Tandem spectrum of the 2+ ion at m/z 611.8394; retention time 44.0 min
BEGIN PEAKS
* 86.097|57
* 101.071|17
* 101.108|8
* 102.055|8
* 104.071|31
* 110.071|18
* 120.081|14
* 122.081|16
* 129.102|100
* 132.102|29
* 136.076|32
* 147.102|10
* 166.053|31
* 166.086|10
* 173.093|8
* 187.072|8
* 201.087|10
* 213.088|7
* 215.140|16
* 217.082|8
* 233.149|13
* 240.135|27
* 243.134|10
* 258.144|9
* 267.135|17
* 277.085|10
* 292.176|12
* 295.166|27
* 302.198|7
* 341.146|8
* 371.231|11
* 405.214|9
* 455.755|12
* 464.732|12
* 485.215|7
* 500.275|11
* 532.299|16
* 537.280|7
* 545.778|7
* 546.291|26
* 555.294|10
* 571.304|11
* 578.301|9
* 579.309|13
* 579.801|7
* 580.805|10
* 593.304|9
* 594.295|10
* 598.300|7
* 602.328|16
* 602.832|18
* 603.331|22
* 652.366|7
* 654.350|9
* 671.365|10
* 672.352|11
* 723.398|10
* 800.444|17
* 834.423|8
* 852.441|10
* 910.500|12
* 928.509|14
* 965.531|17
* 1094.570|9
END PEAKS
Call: KELEATKQYL 99%
Modifications: none
Precursor mass error: +3.1 ppm
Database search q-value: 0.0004
Organism: Homo sapiens
Observed mass: 1221.664 Da
Peak assignments: 86.097 (L/I immonium), 101.071 (Q immonium), 101.108 (a1), 102.055 (E immonium), 132.102 (y1), 136.076 (Y immonium), 173.093 (internal AT), 201.087 (internal EA), 215.140 (internal EL-CO), 240.135 (b2-H2O), 243.134 (internal EL), 258.144 (b2), 295.166 (y2), 371.231 (b3), 405.214 (y3-H2O), 455.755 (b8-H2O 2+), 500.275 (b4), 537.280 (b9-H2O 2+), 546.291 (b9 2+), 571.304 (b5), 602.832 (prec-H2O 2+), 603.331 (prec-NH3 2+), 652.366 (y5), 654.350 (b6-H2O), 672.352 (b6), 723.398 (y6), 800.444 (b7), 834.423 (y7-H2O), 852.441 (y7), 910.500 (b8-H2O), 928.509 (b8), 965.531 (y8), 1094.570 (y9)

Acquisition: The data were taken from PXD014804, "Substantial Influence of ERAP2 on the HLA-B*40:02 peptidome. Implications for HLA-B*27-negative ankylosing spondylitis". Organism: Homo sapiens. Experimental condition: strain: HMy2.C1R transfected with HLA-B*40:02; material: B lymphoblastoid cells; extract: HLA class I-bound peptides (W6/32 immunoaffinity, acid elution). Undigested sample; no protease applied. Mass spectrometer: Q Exactive. Fragmentation method: HCD.